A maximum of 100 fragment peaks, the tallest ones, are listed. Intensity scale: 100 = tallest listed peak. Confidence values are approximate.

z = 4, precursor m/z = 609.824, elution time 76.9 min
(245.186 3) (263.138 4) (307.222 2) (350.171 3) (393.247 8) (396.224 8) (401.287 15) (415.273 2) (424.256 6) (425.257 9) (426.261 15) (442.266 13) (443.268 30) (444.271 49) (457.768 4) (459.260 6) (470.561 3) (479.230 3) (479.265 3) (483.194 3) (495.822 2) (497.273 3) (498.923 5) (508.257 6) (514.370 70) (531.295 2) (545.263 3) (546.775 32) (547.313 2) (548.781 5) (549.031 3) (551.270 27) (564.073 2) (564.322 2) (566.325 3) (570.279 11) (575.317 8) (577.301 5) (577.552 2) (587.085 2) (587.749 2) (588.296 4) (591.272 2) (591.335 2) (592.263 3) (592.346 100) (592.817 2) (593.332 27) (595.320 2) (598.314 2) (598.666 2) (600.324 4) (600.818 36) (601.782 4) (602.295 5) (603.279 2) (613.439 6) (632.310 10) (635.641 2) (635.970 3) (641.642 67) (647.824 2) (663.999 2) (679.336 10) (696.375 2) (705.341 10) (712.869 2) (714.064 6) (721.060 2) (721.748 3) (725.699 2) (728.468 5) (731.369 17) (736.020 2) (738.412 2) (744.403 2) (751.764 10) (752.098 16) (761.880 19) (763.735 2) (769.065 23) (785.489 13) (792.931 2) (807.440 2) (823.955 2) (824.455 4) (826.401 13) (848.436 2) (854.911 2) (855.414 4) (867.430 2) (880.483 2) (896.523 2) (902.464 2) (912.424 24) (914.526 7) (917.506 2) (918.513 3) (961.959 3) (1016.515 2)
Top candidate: TC(cam)RPGRPVNQQDIEGDVIRLL - 0.99
Formula: C102H174N34O33S; Calculated monoisotopic mass: 2435.2703 Da; Share of listed intensity explained: 42%; Bond coverage: 10 of 20; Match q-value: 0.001; Precursor neutral mass: 2435.267 Da
Assignments:
- 245.186: y2
- 401.287: y3
- 514.370: y4
- 613.439: y5
- 307.222: y5 2+
- 728.468: y6
- 785.489: y7
- 393.247: y7 2+
- 914.526: y8
- 457.768: y8 2+
- 647.824: b11 2+
- 705.341: b12 2+
- 470.561: b12 3+
- 761.880: b13 2+
- 508.257: b13 3+
- 826.401: b14 2+
- 551.270: b14 3+
- 854.911: b15 2+
- 570.279: b15 3+
- 912.424: b16 2+
- 961.959: b17 2+
- 641.642: b17 3+
- 679.336: b18 3+
- 731.369: b19 3+
- 769.065: b20 3+
- 896.523: y8-H2O
- 855.414: b15 2+ isotope

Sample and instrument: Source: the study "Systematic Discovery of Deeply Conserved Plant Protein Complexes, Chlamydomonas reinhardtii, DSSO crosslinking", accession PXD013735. Sampled organism(s): Chlamydomonas reinhardtii. Conditions of this sample: run type: fraction series; strain: UTEX 90; material: whole-cell native extract; treatment: DSSO crosslinking (0.5 mM, 1 hour); extract: size exclusion chromatography fraction of native extract; fraction: SEC fraction 6. The proteins were cleaved with chymotrypsin. The peptide ions were fragmented by CID; the mass spectrometer was Orbitrap Fusion Lumos.